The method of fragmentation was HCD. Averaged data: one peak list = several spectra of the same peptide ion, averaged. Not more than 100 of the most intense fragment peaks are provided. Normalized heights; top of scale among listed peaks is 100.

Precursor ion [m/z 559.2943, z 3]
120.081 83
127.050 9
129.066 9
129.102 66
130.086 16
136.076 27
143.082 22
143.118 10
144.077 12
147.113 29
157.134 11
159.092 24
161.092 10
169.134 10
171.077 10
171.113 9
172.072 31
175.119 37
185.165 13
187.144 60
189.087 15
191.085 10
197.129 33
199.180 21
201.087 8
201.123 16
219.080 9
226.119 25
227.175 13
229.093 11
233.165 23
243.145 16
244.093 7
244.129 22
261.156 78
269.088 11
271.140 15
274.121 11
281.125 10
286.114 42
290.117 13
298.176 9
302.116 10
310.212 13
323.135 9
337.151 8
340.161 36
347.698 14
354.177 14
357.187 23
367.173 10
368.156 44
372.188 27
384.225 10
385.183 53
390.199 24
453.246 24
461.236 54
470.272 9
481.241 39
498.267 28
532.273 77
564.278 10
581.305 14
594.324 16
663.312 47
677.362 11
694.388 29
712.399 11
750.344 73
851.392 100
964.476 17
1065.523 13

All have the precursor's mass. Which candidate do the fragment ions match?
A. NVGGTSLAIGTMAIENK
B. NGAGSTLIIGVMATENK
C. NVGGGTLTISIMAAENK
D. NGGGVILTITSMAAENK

Answer: D
b and y ions matched in the spectrum: 4 for A, 4 for B, 8 for C and 16 for D.

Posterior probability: 99%
Ions assigned: 851.392 is y8, 261.156 is y2, 532.273 is y5, 750.344 is y7, 129.102 is y1-H2O, 461.236 is y4, 385.183 is b5, 663.312 is y6, 368.156 is b5-NH3, 286.114 is b4, 481.241 is b6-NH3, 172.072 is b2, 147.113 is y1, 694.388 is b8-H2O, 498.267 is b6, 372.188 is y3-H2O, 390.199 is y3, 357.187 is a5, 244.129 is y2-NH3, 143.082 is AA internal, 199.180 is IL-CO internal, 964.476 is y9, 243.145 is y2-H2O, 594.324 is b7-NH3, 130.086 is y1-NH3, 271.140 is GGGV internal, 189.087 is TS internal, 290.117 is SMA internal, 227.175 is IL internal, 1065.523 is y10, 144.077 is a2, 229.093 is b3, 274.121 is MAA internal, 269.088 is b4-NH3, 712.399 is b8, 367.173 is b5-H2O, 161.092 is TS-CO internal, 191.085 is SM-CO internal, 171.077 is TS-H2O internal, 219.080 is SM internal, 470.272 is a6, 201.087 is AE internal, 244.093 is EN internal